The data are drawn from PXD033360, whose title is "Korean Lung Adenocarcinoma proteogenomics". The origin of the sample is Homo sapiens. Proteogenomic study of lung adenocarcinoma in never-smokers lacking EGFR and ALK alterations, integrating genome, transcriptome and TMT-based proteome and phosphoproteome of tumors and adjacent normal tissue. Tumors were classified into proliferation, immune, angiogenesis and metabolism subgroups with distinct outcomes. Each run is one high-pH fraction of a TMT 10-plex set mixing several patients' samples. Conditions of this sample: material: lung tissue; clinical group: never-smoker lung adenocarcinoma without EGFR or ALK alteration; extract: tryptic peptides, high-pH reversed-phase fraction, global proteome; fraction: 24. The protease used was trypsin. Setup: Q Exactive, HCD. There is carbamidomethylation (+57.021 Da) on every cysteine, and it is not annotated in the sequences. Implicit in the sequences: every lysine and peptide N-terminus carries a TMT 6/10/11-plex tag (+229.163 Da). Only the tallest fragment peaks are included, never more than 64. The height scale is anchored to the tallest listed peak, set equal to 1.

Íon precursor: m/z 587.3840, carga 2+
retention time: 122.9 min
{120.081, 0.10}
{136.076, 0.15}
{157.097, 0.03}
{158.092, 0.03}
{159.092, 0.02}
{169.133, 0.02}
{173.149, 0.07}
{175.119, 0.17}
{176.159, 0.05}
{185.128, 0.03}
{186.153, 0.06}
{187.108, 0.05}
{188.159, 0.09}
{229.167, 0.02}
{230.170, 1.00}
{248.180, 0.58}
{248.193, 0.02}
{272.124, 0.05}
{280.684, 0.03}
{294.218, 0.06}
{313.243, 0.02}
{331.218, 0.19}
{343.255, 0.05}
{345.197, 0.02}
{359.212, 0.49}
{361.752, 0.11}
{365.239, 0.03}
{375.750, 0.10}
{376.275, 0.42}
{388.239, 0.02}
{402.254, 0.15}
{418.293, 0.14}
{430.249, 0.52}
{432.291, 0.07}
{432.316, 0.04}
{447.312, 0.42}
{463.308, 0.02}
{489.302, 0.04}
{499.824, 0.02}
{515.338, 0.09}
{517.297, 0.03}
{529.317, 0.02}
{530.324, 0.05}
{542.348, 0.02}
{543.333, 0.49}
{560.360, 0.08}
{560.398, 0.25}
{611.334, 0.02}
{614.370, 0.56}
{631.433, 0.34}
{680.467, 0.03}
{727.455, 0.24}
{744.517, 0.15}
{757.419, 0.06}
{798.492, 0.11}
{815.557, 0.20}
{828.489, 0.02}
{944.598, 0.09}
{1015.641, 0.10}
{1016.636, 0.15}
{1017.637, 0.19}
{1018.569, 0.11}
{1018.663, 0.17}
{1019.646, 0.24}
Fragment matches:
185.128,int AI
230.170,intact tag
331.218,a1
359.212,b1
376.275,y1
402.254,a2
430.249,b2
447.312,y2
515.338,a3
543.333,b3
560.398,y3
614.370,b4
631.433,y4
727.455,b5
744.517,y5
798.492,b6
815.557,y6
First choice: EAIAIAK, 99%
Modified residues: only the fixed ones
Theoretical neutral mass: 1172.7535 Da
Explained intensity: 61%
Bond coverage: 6 of 6
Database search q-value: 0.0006
Taxon: Homo sapiens
Stretches of unproven order: none